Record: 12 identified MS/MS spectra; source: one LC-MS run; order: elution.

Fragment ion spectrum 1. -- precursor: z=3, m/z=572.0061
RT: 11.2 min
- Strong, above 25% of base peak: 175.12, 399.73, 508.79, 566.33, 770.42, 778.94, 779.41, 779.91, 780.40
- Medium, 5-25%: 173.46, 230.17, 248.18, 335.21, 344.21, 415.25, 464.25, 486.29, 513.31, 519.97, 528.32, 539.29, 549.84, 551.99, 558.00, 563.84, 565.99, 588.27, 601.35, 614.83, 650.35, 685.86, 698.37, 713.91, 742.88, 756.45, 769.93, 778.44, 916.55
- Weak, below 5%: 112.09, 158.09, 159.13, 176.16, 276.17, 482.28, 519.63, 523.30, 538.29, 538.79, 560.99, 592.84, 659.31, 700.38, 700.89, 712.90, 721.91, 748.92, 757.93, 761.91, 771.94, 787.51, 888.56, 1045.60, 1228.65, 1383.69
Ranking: {"[TMT6plex]-AK[TMT6plex]EEERPQIR": "99%"}
Formula: C68[13C]8H130N20[15N]2O22; Bonds covered: 6 of 9; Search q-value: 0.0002
Ions assigned:
175.12: y1
513.31: y4
335.21: y5++
399.73: y6++
464.25: y7++
787.51: b3
916.55: b4
1045.60: b5
523.30: b5++
601.35: b6++
713.91: b8++
158.09: y1-NH3
592.84: b6-NH3++
888.56: a4
566.33: precursor-NH3+++
112.09: Imm-R-NH3
230.17: tag ion
Further peaks fit a co-eluting peptide: [TMT6plex]-NAAPDK[TMT6plex]APGSGDR, charge 3, m/z 571.98; its peaks: b2 415.25, b3 486.29, y6 588.27, y7 659.31, b5 698.37, y10 1228.65

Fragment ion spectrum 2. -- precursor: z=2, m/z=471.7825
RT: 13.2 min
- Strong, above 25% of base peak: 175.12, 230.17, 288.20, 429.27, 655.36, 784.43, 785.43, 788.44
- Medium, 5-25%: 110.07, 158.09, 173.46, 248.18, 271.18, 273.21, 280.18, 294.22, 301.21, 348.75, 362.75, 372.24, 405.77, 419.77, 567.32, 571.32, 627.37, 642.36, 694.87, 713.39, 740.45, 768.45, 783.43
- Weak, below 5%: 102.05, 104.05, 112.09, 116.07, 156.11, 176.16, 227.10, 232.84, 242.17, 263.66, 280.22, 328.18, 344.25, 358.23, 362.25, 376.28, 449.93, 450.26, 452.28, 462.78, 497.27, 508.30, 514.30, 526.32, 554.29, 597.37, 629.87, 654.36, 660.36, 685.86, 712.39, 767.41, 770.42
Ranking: {"[TMT6plex]-AAGPELR": "99%"}
Formula: C38[13C]4H72N11[15N]O12; Bonds covered: 6 of 6; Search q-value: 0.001
Ions assigned:
175.12: y1
288.20: y2
514.30: y4
571.32: y5
642.36: y6
301.21: b1
372.24: b2
429.27: b3
526.32: b4
655.36: b5
158.09: y1-NH3
271.18: y2-NH3
497.27: y4-NH3
554.29: y5-NH3
273.21: a1
344.25: a2
627.37: a5
462.78: precursor-H2O++
227.10: PE internal
102.05: Imm-E
112.09: Imm-R-NH3
230.17: tag ion

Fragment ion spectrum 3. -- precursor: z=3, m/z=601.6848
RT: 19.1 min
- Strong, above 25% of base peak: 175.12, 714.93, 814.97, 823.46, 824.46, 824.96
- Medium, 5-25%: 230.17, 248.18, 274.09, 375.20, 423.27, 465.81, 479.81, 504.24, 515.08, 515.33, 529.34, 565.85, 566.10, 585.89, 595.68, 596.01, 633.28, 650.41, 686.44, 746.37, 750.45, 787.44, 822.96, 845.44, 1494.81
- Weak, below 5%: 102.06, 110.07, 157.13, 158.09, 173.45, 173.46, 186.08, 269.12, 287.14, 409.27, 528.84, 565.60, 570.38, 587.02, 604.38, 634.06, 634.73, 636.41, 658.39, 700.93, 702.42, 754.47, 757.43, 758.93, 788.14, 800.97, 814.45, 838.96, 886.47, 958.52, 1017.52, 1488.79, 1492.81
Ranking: {"[TMT6plex]-GSNK[TMT6plex]LVIEEAER": "99%"}
Formula: C72[13C]8H137N19[15N]2O25; Bonds covered: 10 of 11; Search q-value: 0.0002
Ions assigned:
175.12: y1
375.20: y3
504.24: y4
633.28: y5
746.37: y6
845.44: y7
958.52: y8
658.39: y9++
758.93: y11++
423.27: b4++
479.81: b5++
529.34: b6++
585.89: b7++
650.41: b8++
714.93: b9++
750.45: b10++
814.97: b11++
158.09: y1-NH3
287.14: y2-NH3
595.68: precursor-H2O+++
596.01: precursor-NH3+++
102.06: Imm-E
230.17: tag ion

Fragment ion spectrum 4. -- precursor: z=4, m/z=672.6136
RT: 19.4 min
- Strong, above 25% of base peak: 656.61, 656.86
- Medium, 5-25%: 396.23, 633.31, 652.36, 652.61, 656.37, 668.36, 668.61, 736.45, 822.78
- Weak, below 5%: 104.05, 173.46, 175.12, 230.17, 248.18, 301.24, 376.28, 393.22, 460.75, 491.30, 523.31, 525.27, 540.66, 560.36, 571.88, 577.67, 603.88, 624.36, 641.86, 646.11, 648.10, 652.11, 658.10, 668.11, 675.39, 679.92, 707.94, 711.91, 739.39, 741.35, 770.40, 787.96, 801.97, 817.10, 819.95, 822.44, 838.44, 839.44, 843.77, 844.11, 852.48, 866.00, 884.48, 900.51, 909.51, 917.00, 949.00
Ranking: {"[TMT6plex]-K[TMT6plex]GRPMVISSGMQSMDTM[Oxidation]K[TMT6plex]": "90%"}
Formula: C104[13C]12H202N27[15N]3O33S4; Bonds covered: 9 of 17; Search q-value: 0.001
Ions assigned:
376.28: y1
523.31: y2
624.36: y3
739.39: y4
707.94: b9++
736.45: b10++
491.30: b10+++
801.97: b11++
866.00: b12++
577.67: b12+++
909.51: b13++
560.36: y3-CH4SO
675.39: y4-CH4SO
900.51: b13-H2O++
656.61: precursor-CH4SO++++
668.11: precursor-H2O++++
668.36: precursor-NH3++++
104.05: Imm-M
230.17: tag ion
656.86: precursor-CH4SO++++ 13C
668.61: precursor-NH3++++ 13C

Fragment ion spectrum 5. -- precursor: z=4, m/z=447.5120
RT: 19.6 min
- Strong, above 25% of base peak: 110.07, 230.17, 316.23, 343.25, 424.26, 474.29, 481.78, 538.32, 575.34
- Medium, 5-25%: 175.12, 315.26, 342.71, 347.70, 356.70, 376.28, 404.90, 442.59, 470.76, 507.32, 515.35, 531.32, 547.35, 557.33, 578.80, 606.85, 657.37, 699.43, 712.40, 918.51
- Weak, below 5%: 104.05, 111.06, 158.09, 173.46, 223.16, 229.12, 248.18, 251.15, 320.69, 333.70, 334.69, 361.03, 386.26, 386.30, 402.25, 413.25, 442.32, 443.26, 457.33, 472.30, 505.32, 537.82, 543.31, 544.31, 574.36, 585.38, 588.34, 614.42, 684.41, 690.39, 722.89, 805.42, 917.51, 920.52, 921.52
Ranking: {"[TMT6plex]-LMTHLDTDVK[TMT6plex]R": "99%"}
Formula: C72[13C]8H137N19[15N]2O22S; Bonds covered: 8 of 10; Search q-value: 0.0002
Ions assigned:
175.12: y1
316.23: y3++
424.26: y5++
481.78: y6++
538.32: y7++
606.85: y8++
404.90: y8+++
657.37: y9++
722.89: y10++
343.25: b1
474.29: b2
575.34: b3
712.40: b4
356.70: b4++
413.25: b5++
470.76: b6++
578.80: b8++
158.09: y1-NH3
515.35: y2-NH3
614.42: y3-NH3
557.33: b3-H2O
347.70: b4-H2O++
315.26: a1
547.35: a3
684.41: a4
223.16: HL-CO internal
229.12: LD internal
251.15: HL internal
457.33: VK[TMT6plex] internal
104.05: Imm-M
110.07: Imm-H
230.17: tag ion

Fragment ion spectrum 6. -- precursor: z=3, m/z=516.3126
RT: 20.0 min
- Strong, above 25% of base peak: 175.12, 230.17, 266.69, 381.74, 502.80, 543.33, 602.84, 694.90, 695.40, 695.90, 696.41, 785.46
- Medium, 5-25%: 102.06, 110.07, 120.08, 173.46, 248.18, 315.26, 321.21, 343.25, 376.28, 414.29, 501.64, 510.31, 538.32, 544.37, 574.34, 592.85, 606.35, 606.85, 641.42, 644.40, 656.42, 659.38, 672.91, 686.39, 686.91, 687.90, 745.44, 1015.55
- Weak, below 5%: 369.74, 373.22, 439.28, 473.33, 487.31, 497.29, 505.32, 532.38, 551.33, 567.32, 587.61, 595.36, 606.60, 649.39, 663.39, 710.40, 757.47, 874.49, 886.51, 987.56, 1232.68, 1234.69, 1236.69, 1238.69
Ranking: {"[TMT6plex]-IAELETEK[TMT6plex]R": "99%"}
Formula: C62[13C]8H121N15[15N]2O21; Bonds covered: 8 of 8; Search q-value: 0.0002
Ions assigned:
175.12: y1
532.38: y2
266.69: y2++
381.74: y4++
502.80: y6++
567.32: y7++
602.84: y8++
343.25: b1
414.29: b2
543.33: b3
656.42: b4
785.46: b5
886.51: b6
1015.55: b7
686.91: b8++
644.40: y3-NH3
745.44: y4-NH3
373.22: y4-NH3++
874.49: y5-NH3
987.56: y6-NH3
315.26: a1
757.47: a5
510.31: precursor-H2O+++
102.06: Imm-E
230.17: tag ion

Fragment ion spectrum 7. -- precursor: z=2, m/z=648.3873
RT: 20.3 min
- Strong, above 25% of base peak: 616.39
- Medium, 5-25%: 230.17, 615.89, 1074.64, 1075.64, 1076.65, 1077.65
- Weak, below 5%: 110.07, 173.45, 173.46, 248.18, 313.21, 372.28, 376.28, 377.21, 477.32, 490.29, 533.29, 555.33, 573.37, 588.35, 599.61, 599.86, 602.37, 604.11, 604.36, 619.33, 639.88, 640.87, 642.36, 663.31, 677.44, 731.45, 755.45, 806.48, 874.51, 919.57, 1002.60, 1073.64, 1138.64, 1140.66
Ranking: {"[TMT6plex]-M[Oxidation]IESLTK[TMT6plex]": "90%"}
Formula: C51[13C]8H104N10[15N]2O17S; Bonds covered: 5 of 6; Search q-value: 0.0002
Ions assigned:
376.28: y1
477.32: y2
677.44: y4
806.48: y5
919.57: y6
377.21: b1
490.29: b2
619.33: b3
555.33: b3-CH4SO
642.36: b4-CH4SO
755.45: b5-CH4SO
616.39: precursor-CH4SO++
230.17: tag ion

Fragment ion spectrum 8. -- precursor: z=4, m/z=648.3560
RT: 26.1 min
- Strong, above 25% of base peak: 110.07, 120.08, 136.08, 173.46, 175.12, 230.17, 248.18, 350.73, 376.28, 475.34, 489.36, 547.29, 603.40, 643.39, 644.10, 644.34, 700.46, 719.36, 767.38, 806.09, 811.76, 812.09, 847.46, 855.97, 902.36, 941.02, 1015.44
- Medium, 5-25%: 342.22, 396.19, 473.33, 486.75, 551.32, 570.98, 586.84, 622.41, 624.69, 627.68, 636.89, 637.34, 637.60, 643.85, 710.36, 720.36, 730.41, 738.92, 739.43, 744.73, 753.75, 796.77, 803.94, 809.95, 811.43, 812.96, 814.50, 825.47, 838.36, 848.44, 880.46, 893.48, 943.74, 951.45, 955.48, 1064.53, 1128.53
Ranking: {"[TMT6plex]-ETSYGLSFFK[TMT6plex]PRPGNFER": "90%"}
Formula: C114[13C]8H182N28[15N]2O32; Bonds covered: 9 of 17; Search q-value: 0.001
Ions assigned:
175.12: y1
486.75: y8++
738.92: y10++
855.97: y12++
570.98: y12+++
941.02: y14++
627.68: y14+++
744.73: y17+++
547.29: b3
710.36: b4
767.38: b5
880.46: b6
809.95: b10++
624.69: b12+++
806.09: b17+++
955.48: y8-NH3
730.41: y10-NH3++
803.94: y11-NH3++
847.46: y12-NH3++
643.85: precursor-H2O++++
644.10: precursor-NH3++++
739.43: SFFK[TMT6plex] internal
120.08: Imm-F
136.08: Imm-Y
230.17: tag ion
644.34: precursor-NH3++++ 13C

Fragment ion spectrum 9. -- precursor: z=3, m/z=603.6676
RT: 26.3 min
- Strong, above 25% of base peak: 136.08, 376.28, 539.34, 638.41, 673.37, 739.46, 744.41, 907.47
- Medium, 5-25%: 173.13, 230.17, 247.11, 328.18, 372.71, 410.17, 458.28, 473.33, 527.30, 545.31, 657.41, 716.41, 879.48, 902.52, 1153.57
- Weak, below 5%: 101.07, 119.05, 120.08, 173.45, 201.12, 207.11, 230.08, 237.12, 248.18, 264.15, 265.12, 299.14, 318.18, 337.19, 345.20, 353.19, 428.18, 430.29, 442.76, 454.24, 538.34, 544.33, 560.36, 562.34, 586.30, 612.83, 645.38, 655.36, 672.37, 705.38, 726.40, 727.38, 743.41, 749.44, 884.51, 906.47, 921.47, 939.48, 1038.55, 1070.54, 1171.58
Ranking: {"[TMT6plex]-DISQAYYTVYK[TMT6plex]": "99%"}
Formula: C79[13C]8H131N15[15N]2O24; Bonds covered: 10 of 10; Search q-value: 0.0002
Ions assigned:
376.28: y1
539.34: y2
638.41: y3
739.46: y4
902.52: y5
345.20: b1
458.28: b2
545.31: b3
673.37: b4
744.41: b5
907.47: b6
1070.54: b7
1171.58: b8
884.51: y5-H2O
442.76: y5-H2O++
527.30: b3-H2O
655.36: b4-H2O
726.40: b5-H2O
727.38: b5-NH3
1153.57: b8-H2O
430.29: a2
645.38: a4
716.41: a5
879.48: a6
173.13: IS-CO internal
201.12: IS internal
237.12: YT-CO internal
247.11: YT-H2O internal
265.12: YT internal
410.17: YYT-H2O internal
428.18: YYT internal
101.07: Imm-Q
136.08: Imm-Y
230.17: tag ion

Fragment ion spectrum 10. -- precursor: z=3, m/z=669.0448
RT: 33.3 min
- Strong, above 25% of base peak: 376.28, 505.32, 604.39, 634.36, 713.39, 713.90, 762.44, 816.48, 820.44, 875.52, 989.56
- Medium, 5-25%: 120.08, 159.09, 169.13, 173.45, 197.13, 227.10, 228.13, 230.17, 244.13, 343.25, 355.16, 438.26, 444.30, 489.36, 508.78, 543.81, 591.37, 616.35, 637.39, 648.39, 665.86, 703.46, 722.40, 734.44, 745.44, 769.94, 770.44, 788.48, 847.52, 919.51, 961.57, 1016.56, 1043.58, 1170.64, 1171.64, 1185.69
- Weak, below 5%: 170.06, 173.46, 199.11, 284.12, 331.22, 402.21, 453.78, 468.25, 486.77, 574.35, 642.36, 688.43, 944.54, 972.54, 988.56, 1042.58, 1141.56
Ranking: {"[TMT6plex]-TIFGNLNPVWEEK[TMT6plex]": "99%"}
Formula: C88[13C]8H147N19[15N]2O25; Bonds covered: 12 of 12; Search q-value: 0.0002
Ions assigned:
376.28: y1
505.32: y2
634.36: y3
820.44: y4
919.51: y5
1016.56: y6
508.78: y6++
331.22: b1
444.30: b2
591.37: b3
648.39: b4
762.44: b5
875.52: b6
989.56: b7
1185.69: b9
616.35: y3-H2O
402.21: y4-NH3++
972.54: b7-NH3
734.44: a5
847.52: a6
961.57: a7
169.13: PV-CO internal
197.13: PV internal
228.13: NL internal
120.08: Imm-F
159.09: Imm-W
230.17: tag ion

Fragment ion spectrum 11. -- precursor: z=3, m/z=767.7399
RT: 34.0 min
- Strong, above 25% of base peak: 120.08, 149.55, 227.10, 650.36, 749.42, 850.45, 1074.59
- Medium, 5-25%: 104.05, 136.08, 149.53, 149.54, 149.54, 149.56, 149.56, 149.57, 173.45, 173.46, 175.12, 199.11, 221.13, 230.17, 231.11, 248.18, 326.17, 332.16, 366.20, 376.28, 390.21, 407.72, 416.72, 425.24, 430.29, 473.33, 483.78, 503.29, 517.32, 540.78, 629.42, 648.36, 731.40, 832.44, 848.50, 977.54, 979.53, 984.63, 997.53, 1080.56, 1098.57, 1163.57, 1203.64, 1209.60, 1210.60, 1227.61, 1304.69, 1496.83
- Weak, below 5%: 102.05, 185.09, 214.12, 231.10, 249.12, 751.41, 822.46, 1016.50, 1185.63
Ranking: {"[TMT6plex]-SISMTTFTEPEVVFLQSR": "99%"}
Formula: C100[13C]4H166N23[15N]O32S; Bonds covered: 13 of 17; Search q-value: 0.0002
Ions assigned:
175.12: y1
390.21: y3
503.29: y4
650.36: y5
848.50: y7
977.54: y8
1074.59: y9
1203.64: y10
1304.69: y11
430.29: b2
517.32: b3
648.36: b4
850.45: b6
997.53: b7
1098.57: b8
1227.61: b9
1185.63: y10-H2O
731.40: b5-H2O
832.44: b6-H2O
1080.56: b8-H2O
1209.60: b9-H2O
822.46: a6
199.11: EP-CO internal
221.13: TF-CO internal
227.10: EP internal
231.10: TE internal
231.11: TF-H2O internal
249.12: TF internal
326.17: PEV internal
425.24: PEVV internal
102.05: Imm-E
104.05: Imm-M
120.08: Imm-F
230.17: tag ion
1210.60: b9-H2O 13C

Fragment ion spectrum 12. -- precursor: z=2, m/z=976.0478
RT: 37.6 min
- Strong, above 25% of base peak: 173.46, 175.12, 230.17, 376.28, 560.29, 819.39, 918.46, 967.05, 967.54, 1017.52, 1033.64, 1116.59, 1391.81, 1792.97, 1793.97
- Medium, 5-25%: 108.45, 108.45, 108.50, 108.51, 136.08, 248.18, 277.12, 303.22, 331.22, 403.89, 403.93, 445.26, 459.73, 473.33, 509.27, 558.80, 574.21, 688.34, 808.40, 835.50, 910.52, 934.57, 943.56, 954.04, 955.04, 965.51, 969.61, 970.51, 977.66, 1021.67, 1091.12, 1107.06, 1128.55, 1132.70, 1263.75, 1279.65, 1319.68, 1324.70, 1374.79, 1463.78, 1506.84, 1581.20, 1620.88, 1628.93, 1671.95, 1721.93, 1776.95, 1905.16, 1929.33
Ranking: {"[TMT6plex]-TNDQMVVVYLASLIR": "99%"}
Formula: C84[13C]4H148N21[15N]O25S; Bonds covered: 11 of 14; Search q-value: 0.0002
Ions assigned:
175.12: y1
835.50: y7
934.57: y8
1033.64: y9
1132.70: y10
1263.75: y11
1391.81: y12
1506.84: y13
1620.88: y14
331.22: b1
445.26: b2
560.29: b3
688.34: b4
819.39: b5
918.46: b6
1017.52: b7
1116.59: b8
1279.65: b9
1463.78: b11
1374.79: y12-NH3
303.22: a1
967.05: precursor-H2O++
967.54: precursor-NH3++
136.08: Imm-Y
230.17: tag ion

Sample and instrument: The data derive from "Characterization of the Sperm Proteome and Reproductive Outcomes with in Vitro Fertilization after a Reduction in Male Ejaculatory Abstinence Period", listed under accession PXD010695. This sample is of Homo sapiens origin. The sample: material: sperm from semen; clinical group: normal. Digestion enzyme: trypsin. The instrument was Orbitrap Fusion, and the fragmentation method was HCD.